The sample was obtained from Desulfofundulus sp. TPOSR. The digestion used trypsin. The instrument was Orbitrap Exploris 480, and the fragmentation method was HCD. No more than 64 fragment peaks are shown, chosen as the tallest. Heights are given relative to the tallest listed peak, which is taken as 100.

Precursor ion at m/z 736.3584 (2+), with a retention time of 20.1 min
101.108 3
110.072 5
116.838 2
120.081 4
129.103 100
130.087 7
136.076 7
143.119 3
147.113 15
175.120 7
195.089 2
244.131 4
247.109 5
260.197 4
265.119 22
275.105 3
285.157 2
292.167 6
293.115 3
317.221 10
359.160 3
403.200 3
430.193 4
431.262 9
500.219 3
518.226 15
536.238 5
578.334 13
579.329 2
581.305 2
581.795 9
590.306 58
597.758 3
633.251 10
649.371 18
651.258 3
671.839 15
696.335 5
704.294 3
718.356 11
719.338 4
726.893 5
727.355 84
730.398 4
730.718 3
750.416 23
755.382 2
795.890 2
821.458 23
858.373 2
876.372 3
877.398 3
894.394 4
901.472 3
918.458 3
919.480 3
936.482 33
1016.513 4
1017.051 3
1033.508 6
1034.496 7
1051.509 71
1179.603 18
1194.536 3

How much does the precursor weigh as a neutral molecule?
1470.702 Da, calculated as (m/z − 1.00728) × 2.

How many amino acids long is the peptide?
Its length is 13 residues.

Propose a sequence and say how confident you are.
EYKDDATAFNGLK
Certainty: confident

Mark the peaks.
m/z 101.11: immonium K
m/z 120.08: immonium F
m/z 129.10: y1-18
m/z 130.09: y1-17
m/z 136.08: immonium Y
m/z 147.11: y1
m/z 244.13: internal KD
m/z 260.20: y2
m/z 265.12: a2
m/z 275.11: b2-18
m/z 285.16: internal NGL
m/z 292.17: internal YK
m/z 293.12: b2
m/z 317.22: y3
m/z 359.16: internal KDD
m/z 403.20: b3-18
m/z 430.19: internal KDDA
m/z 431.26: y4
m/z 518.23: b4-18
m/z 536.24: b4
m/z 578.33: y5
m/z 581.31: y11-18^2+
m/z 581.80: y11-17^2+
m/z 590.31: y11^2+
m/z 597.76: b11-18^2+
m/z 633.25: b5-18
m/z 649.37: y6
m/z 651.26: b5
m/z 671.84: y12^2+
m/z 704.29: b6-18
m/z 727.36: prec-18^2+
m/z 750.42: y7
m/z 821.46: y8
m/z 876.37: b8-18
m/z 894.39: b8
m/z 918.46: y9-18
m/z 936.48: y9
m/z 1033.51: y10-18
m/z 1034.50: y10-17
m/z 1051.51: y10
m/z 1179.60: y11

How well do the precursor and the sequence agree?
Calculated m/z: 736.3568; error: +2.2 ppm.

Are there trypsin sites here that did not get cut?
Uncut after K3; total 1.

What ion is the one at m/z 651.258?
The peak at m/z 651.258 is b5: the first 5 residues (EYKDD), charge 1+.

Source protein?
Phosphoribosylaminoimidazole-succinocarboxamide synthase (purC, A0A6N7ITM2, Desulfofundulus thermobenzoicus), residues 27 to 39; number of other genes with the same peptide: 1.